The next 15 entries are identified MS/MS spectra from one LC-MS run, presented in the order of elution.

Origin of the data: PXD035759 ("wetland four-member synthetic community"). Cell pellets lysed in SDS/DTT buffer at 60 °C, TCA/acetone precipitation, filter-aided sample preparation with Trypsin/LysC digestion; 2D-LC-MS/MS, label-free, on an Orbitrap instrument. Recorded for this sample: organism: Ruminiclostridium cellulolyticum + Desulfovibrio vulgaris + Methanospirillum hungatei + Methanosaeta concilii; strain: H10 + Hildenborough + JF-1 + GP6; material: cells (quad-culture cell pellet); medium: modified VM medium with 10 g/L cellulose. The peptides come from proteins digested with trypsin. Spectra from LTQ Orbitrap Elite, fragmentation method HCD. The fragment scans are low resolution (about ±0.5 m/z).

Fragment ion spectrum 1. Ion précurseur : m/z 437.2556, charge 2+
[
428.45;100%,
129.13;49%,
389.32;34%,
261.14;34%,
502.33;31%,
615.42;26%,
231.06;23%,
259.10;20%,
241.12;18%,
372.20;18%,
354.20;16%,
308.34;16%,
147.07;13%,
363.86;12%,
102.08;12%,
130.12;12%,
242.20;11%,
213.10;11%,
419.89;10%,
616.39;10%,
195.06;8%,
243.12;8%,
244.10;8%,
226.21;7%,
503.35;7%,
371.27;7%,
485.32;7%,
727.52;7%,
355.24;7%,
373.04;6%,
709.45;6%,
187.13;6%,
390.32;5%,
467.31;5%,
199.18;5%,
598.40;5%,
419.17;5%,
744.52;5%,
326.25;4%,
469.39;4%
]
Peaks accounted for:
147.07  y1 +K
261.14  y2 +N
389.32  y3 +K
502.33  y4 +L
615.42  y5 +L
308.34  y5 2+
744.52  y6 +E
259.10  b2 +EE
372.20  b3 +L
129.13  y1-H2O
371.27  y3-H2O
598.40  y5-NH3
363.86  y6-H2O 2+
241.12  b2-H2O
354.20  b3-H2O
467.31  b4-H2O
709.45  b6-H2O
102.08  a1
231.06  a2
428.45  precursor-H2O 2+
373.04  b3 iso1
390.32  y3 iso1
503.35  y4 iso1
616.39  y5 iso1
ID: EELLKNK (0.99)
Formula: C38H68N10O13 | Precursor mass error: -0.1 ppm | Matched intensity: 80%

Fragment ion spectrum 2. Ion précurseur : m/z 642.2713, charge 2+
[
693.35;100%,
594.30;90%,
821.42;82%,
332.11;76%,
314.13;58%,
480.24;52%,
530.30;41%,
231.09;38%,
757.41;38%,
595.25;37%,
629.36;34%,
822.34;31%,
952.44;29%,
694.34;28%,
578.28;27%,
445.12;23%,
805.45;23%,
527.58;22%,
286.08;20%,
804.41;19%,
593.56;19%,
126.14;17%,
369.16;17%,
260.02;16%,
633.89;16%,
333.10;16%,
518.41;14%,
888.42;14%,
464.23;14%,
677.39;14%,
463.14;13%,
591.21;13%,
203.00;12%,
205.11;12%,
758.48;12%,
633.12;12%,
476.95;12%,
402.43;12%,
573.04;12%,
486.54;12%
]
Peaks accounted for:
480.24  y4
594.30  y5 +N
693.35  y6 +V
821.42  y7 +Q
952.44  y8 +M
476.95  y8 2+
231.09  b2 +DD
332.11  b3 +T
463.14  b4 +M
591.21  b5 +Q
518.41  y9-H2O 2+
314.13  b3-H2O
445.12  b4-H2O
203.00  a2
804.41  b7 or y7-NH3
633.12  precursor-H2O 2+
595.25  y5 iso1
694.34  y6 iso1
822.34  y7 iso1
ID: DDTMQVNGTM(ox)R (0.99)
Formula: C48H82N16O21S2 | Precursor mass error: -0.1 ppm | Matched intensity: 65%

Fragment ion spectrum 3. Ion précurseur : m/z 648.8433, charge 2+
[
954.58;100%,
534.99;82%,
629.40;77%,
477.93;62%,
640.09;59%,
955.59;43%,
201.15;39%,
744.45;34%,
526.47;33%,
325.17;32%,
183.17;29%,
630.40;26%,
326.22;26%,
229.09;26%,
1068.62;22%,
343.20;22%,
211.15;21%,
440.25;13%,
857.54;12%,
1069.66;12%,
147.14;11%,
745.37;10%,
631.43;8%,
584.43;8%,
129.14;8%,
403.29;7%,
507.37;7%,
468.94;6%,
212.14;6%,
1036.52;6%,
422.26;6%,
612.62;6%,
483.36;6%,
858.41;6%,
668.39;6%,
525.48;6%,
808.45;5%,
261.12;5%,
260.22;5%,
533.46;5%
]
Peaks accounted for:
147.14  y1 +K
403.29  y4 +GAK
629.40  y6 +PE
744.45  y7 +D
857.54  y8 +I
954.58  y9 +P
477.93  y9 2+
1068.62  y10 +N
534.99  y10 2+
584.43  y11 2+ +V
229.09  b2 +EV
343.20  b3 +N
440.25  b4 +P
668.39  b6 +ID
129.14  y1-H2O
468.94  y9-H2O 2+
211.15  b2-H2O
325.17  b3-H2O
422.26  b4-H2O
201.15  a2
525.48  a5
640.09  precursor-H2O 2+
630.40  y6 iso1
745.37  y7 iso1
858.41  y8 iso1
955.59  y9 iso1
1069.66  y10 iso1
ID: EVNPIDPEGAKK (0.99)
Formula: C56H93N15O20 | Precursor mass error: -0.1 ppm | Matched intensity: 84%

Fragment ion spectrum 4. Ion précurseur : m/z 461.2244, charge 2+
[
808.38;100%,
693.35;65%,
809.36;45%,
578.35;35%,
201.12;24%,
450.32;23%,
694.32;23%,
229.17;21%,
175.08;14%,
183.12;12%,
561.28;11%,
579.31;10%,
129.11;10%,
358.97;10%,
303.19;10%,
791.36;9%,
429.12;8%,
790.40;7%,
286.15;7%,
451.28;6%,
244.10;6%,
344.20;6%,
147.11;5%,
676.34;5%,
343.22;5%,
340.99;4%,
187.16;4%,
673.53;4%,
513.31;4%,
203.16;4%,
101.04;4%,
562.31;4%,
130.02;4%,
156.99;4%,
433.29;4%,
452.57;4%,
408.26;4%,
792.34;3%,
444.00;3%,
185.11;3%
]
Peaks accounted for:
175.08  y1 +R
303.19  y2 +Q
450.32  y3 +F
578.35  y4 +Q
693.35  y5 +D
808.38  y6 +D
229.17  b2 +ID
344.20  b3 +D
286.15  y2-NH3
433.29  y3-NH3
561.28  y4-NH3
676.34  y5-NH3
790.40  y6-H2O
791.36  y6-NH3
201.12  a2
451.28  y3 iso1
562.31  y4-NH3 iso1
579.31  y4 iso1
694.32  y5 iso1
792.34  y6-NH3 iso1
809.36  y6 iso1
ID: IDDQFQR (0.99)
Formula: C39H60N12O14 | Precursor mass error: -1.0 ppm | Matched intensity: 81%

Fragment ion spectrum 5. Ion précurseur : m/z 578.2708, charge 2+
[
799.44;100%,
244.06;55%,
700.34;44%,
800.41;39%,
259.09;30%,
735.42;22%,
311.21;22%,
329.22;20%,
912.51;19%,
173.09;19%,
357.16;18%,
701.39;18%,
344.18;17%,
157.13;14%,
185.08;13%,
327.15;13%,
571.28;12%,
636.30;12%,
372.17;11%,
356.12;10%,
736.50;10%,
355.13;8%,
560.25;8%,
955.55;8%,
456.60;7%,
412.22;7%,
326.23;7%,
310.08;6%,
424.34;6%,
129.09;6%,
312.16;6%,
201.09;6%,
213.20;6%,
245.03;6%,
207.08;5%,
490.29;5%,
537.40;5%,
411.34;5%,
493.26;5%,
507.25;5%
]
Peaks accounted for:
310.08  y2 +YK
424.34  y3 +N
571.28  y4 +M(ox)
700.34  y5 +E
799.44  y6 +V
912.51  y7 +I
173.09  b2 +GD
244.06  b3 +A
357.16  b4 +I
129.09  y1-H2O
329.22  a4
701.39  y5 iso1
800.41  y6 iso1
ID: GDAIVEM(ox)NYK (0.99)
Formula: C49H78N12O18S | Precursor mass error: -0.6 ppm | Matched intensity: 57%

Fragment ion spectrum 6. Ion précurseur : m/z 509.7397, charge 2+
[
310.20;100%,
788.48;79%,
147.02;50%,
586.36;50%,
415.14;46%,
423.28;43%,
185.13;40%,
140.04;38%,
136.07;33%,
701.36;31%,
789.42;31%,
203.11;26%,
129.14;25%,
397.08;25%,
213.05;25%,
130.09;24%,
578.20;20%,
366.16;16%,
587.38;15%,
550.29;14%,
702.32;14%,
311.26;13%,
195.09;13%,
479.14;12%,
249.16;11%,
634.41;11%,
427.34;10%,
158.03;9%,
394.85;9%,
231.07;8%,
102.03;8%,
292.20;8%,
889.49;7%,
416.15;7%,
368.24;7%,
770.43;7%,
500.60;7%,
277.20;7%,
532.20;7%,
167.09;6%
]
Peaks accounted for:
147.02  y1 +K
310.20  y2 +Y
423.28  y3 +L
586.36  y4 +Y
701.36  y5 +D
788.48  y6 +S
394.85  y6 2+
889.49  y7 +T
231.07  b2 +ET
129.14  y1-H2O
292.20  y2-H2O
770.43  y6-H2O
213.05  b2-H2O
415.14  b4-H2O
578.20  b5-H2O
102.03  a1
203.11  a2
136.07  immonium Y
587.38  y4 iso1
702.32  y5 iso1
789.42  y6 iso1
ID: ETSDYLYK (0.99)
Formula: C46H67N9O17 | Precursor mass error: -0.6 ppm | Matched intensity: 70%

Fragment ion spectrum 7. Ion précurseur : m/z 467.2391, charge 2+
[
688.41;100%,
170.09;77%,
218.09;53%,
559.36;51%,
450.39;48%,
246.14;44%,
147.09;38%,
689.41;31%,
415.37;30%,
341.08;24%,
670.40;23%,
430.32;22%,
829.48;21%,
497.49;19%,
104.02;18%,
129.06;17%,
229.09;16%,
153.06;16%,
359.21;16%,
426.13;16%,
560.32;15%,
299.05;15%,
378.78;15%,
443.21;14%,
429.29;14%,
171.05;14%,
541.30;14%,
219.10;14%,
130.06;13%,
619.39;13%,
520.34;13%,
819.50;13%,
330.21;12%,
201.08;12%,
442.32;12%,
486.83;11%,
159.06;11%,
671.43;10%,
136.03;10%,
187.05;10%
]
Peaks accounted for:
147.09  y1 +K
359.21  y3 +LV
430.32  y4 +A
559.36  y5 +E
688.41  y6 +E
819.50  y7 +M
129.06  y1-H2O
229.09  b2-NH3
218.09  a2
246.14  b2 or y2
670.40  y6-H2O or b6-H2O
104.02  immonium M
560.32  y5 iso1
689.41  y6 iso1
ID: NMEEALVK (0.99)
Formula: C39H68N10O14S | Precursor mass error: -0.1 ppm | Matched intensity: 49%

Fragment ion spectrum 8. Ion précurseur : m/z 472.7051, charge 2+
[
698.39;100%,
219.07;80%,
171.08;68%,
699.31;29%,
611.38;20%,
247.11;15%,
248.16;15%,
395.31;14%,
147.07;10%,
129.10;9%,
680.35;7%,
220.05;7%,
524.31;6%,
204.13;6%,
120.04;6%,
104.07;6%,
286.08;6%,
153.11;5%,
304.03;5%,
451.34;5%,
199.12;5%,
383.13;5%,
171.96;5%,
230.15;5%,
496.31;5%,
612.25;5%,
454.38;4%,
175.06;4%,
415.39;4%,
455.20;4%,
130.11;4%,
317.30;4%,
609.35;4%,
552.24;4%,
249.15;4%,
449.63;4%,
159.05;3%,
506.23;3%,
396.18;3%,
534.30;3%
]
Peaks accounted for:
147.07  y1 +K
248.16  y2 +T
395.31  y3 +F
524.31  y4 +E
611.38  y5 +S
698.39  y6 +S
247.11  b2 +DM
129.10  y1-H2O
506.23  y4-H2O
680.35  y6-H2O
219.07  a2
104.07  immonium M
120.04  immonium F
396.18  y3 iso1
612.25  y5 iso1
699.31  y6 iso1
ID: DMSSEFTK (0.99)
Formula: C39H61N9O16S | Precursor mass error: -0.1 ppm | Matched intensity: 65%

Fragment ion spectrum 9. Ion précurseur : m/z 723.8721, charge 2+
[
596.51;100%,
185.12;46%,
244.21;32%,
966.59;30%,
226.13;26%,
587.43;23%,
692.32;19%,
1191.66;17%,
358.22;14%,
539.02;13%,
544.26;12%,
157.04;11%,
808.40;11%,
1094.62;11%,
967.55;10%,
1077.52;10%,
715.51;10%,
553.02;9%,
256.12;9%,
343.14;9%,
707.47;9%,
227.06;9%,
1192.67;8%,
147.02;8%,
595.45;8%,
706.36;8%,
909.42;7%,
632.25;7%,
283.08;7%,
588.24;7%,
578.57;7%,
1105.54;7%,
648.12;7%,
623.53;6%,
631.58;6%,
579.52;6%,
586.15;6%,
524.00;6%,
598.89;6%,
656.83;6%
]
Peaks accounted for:
147.02  y1 +K
244.21  y2 +P
358.22  y3 +N
544.26  y4 +W
707.47  y5 +Y
808.40  y6 +T
909.42  y7 +T
966.59  y8 +G
1094.62  y9 +Q
1191.66  y10 +P
596.51  y10 2+
185.12  b2 +IA
256.12  b3 +A
226.13  y2-H2O
1077.52  y9-NH3
539.02  y9-H2O 2+
587.43  y10-H2O 2+
157.04  a2
967.55  y8 iso1
1192.67  y10 iso1
ID: IAAPQGTTYWNPK (0.99)
Formula: C67H99N17O19 | Precursor mass error: -0.5 ppm | Matched intensity: 72%

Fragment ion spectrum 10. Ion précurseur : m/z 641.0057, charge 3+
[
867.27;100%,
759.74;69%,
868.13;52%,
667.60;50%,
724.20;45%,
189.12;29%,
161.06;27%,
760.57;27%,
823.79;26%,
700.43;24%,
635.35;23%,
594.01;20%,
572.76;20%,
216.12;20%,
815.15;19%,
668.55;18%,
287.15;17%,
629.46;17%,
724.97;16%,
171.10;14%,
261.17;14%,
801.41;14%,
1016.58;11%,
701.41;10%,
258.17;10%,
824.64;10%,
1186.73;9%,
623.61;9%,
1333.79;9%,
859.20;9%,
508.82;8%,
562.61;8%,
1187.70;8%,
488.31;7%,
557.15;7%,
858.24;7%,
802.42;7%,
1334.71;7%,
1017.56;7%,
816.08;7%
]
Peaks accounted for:
261.17  y2 +NK
488.31  y4 +QV
700.43  y6 +PD
801.41  y7 +T
1016.58  y9 +SK
508.82  y9 2+
1186.73  y11 +GL
594.01  y11 2+
1333.79  y12 +F
667.60  y12 2+
724.20  y13 2+ +I
759.74  y14 2+ +A
823.79  y15 2+ +Q
867.27  y16 2+ +S
189.12  b2 +ST
171.10  b2-H2O
258.17  b3-H2O
161.06  a2
635.35  precursor-H2O 3+
701.41  y6 iso1
802.42  y7 iso1
1017.56  y9 iso1
1187.70  y11 iso1
1334.71  y12 iso1
ID: STSQAIFGLSKTPDQVNK (0.99)
Formula: C83H137N23O29 | Precursor mass error: +0.0 ppm | Matched intensity: 68%

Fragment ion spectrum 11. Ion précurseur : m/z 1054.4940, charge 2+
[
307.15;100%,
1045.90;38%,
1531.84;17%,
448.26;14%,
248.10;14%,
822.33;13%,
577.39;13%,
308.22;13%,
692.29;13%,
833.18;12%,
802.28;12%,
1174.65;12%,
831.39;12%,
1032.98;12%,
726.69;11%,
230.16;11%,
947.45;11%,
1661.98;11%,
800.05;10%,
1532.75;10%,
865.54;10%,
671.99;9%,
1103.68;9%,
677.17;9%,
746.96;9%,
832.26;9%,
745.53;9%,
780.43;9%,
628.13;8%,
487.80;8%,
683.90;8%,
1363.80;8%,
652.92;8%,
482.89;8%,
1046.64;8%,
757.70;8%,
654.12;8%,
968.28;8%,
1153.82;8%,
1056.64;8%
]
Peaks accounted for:
248.10  y2 +TK
448.26  y4 +SL
577.39  y5 +E
692.29  y6 +D
1363.80  y12
745.53  b6
1103.68  b9 +INM
1174.65  b10 +A
1531.84  b13 +LED
230.16  y2-H2O
1045.90  precursor-H2O 2+
1532.75  b13 iso1
ID: TDRDEQINMALEDESLTK (0.90)
Formula: C85H142N24O36S | Precursor mass error: -0.2 ppm | Matched intensity: 32%

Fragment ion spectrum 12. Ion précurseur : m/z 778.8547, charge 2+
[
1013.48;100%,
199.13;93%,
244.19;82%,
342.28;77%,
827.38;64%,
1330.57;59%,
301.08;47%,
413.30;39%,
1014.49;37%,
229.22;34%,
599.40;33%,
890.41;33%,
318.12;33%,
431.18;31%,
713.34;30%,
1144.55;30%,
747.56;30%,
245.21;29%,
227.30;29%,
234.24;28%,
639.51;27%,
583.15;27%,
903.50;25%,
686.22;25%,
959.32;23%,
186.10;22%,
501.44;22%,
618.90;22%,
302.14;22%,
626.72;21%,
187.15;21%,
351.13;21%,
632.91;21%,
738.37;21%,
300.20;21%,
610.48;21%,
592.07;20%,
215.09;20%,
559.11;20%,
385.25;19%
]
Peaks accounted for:
234.24  y2 +SK
599.40  y5 +YSD
713.34  y6 +N
827.38  y7 +N
1013.48  y8 +W
1144.55  y9 +M
1330.57  y11 +DA
227.30  b2 +LL
342.28  b3 +D
413.30  b4 +A
199.13  a2
385.25  a4
1014.49  y8 iso1
ID: LLDAMWNNYSDSK (0.99)
Formula: C68H101N17O23S | Precursor mass error: -1.8 ppm | Matched intensity: 46%

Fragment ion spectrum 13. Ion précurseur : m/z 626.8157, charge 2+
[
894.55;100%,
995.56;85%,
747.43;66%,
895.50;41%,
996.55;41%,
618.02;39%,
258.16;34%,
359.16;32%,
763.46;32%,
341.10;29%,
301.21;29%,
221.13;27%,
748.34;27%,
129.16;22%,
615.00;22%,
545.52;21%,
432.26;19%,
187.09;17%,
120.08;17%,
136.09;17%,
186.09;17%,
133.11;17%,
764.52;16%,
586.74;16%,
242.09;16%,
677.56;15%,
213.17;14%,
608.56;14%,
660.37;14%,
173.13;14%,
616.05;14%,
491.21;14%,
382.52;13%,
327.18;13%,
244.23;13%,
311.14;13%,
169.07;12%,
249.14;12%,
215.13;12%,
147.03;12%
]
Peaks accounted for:
147.03  y1 +K
244.23  y2 +P
301.21  y3 +G
432.26  y4 +M
660.37  y6 +DI
747.43  y7 +S
894.55  y8 +F
995.56  y9 +T
258.16  b3 +SGL
359.16  b4 +T
129.16  y1-H2O
618.02  precursor-H2O 2+
120.08  immonium F
748.34  y7 iso1
895.50  y8 iso1
996.55  y9 iso1
ID: SGLTFSDIMGPK (0.99)
Formula: C55H89N13O18S | Precursor mass error: -0.1 ppm | Matched intensity: 59%

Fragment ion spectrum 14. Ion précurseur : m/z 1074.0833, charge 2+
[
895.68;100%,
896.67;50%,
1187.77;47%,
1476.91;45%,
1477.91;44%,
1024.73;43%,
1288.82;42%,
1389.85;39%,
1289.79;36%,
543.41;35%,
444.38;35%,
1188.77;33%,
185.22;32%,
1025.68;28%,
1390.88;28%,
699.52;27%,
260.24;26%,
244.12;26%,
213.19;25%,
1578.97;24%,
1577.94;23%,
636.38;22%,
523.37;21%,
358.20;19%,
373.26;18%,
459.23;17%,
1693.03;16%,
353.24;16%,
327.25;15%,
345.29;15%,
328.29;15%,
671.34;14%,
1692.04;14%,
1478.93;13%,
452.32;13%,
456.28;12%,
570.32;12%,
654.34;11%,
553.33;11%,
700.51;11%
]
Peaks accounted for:
260.24  y2 +IK
373.26  y3 +I
444.38  y4 +A
543.41  y5 +V
699.52  y7 +GV
895.68  y9 +PV
1024.73  y10 +E
1187.77  y11 +Y
1288.82  y12 +T
1389.85  y13 +T
1476.91  y14 +S
1577.94  y15 +T
1692.04  y16 +N
213.19  b2 +LV
328.29  b3 +D
456.28  b4 +Q
570.32  b5 +N
671.34  b6 +T
553.33  b5-NH3
654.34  b6-NH3
185.22  a2
700.51  y7 iso1
896.67  y9 iso1
1025.68  y10 iso1
1188.77  y11 iso1
1289.79  y12 iso1
1390.88  y13 iso1
1477.91  y14 iso1
1578.97  y15 iso1
1693.03  y16 iso1
ID: LVDQNTSTTYEPVGVVAIIK (0.99)
Formula: C96H159N23O32 | Precursor mass error: -0.0 ppm | Matched intensity: 83%

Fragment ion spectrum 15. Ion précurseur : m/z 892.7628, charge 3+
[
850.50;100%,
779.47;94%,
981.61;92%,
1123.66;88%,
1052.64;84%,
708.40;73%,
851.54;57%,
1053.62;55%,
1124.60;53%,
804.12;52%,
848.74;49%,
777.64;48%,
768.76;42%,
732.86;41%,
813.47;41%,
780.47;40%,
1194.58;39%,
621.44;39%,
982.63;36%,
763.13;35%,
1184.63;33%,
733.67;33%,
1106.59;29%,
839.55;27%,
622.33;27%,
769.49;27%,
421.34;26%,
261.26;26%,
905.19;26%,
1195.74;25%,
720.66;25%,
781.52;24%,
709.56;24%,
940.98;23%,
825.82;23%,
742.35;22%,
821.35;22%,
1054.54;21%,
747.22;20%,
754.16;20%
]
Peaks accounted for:
421.34  y3 +VFR
621.44  y5 +SI
708.40  y6 +S
779.47  y7 +A
850.50  y8 +A
981.61  y9 +M
1052.64  y10 +A
1123.66  y11 +A
1194.58  y12 +A
1106.59  b10
777.64  b15 2+
848.74  b17 2+ +AA
732.86  b14-H2O 2+
804.12  b16-H2O 2+
839.55  b17-H2O 2+
905.19  b18-H2O 2+
709.56  y6 iso1
780.47  y7 iso1
851.54  y8 iso1
982.63  y9 iso1
1053.62  y10 iso1
1124.60  y11 iso1
1195.74  y12 iso1
ID: LDEQHPGTEVAM(ox)GTAAAMAASSIVFR (0.85)
Formula: C113H182N32O39S2 | Precursor mass error: -0.7 ppm | Matched intensity: 72%